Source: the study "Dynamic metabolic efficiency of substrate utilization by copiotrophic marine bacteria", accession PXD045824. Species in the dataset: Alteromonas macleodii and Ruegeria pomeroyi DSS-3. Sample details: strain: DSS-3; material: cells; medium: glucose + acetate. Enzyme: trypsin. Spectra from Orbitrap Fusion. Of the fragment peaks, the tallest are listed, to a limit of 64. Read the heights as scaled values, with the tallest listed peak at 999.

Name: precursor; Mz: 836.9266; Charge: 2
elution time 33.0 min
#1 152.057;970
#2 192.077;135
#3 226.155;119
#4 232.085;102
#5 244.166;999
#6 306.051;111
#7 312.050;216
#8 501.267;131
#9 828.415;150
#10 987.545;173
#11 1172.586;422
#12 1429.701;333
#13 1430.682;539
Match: TRKGEVVTDADEQPK
Match probability: 0.60
Lower-ranked matches: something else (0.40)
Measured neutral mass: 1671.839 Da
Marked peaks: 226.155 = y2-H2O; 244.166 = y2; 501.267 = y4; 828.415 = p-NH3^2; 1172.586 = b11; 1429.701 = b13